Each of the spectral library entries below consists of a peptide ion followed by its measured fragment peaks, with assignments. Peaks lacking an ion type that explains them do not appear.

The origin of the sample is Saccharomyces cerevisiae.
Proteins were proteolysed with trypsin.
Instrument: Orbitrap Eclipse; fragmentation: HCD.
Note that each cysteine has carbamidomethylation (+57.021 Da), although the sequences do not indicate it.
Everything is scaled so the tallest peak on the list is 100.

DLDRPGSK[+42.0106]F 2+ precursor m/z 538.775
120.081 49 imm(F)
126.092 85 imm(K(ac)-17)
166.087 46 y1
201.124 100 a2
211.109 32 b2-18
229.119 13 b2
258.146 7 internal-SK[+42.0106]
336.193 17 y2
412.221 8 internal-PGSK[+42.0106]
447.230 9 b8-18^2
456.234 9 b8^2
472.253 8 y8-18^2
500.248 36 b4
577.300 26 y5
654.323 11 b6
723.344 12 b7-18
733.401 17 y6
848.427 94 y7
883.465 34 a8
911.460 47 b8
Match probability: 99%

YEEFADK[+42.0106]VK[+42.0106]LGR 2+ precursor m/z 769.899
136.076 64 imm(Y)
175.119 24 y1
232.141 27 y2
259.093 8 internal-EE
265.119 69 a2
293.114 71 b2
345.225 26 y3
357.178 9 internal-ADK[+42.0106]
406.162 6 internal-EEF
422.157 37 b3
515.331 52 y4
614.400 46 y5
784.505 45 y6
899.532 83 y7
970.569 100 y8
1117.638 65 y9
1228.673 8 y10-18
1246.682 55 y10
1375.726 9 y11
Match probability: 90%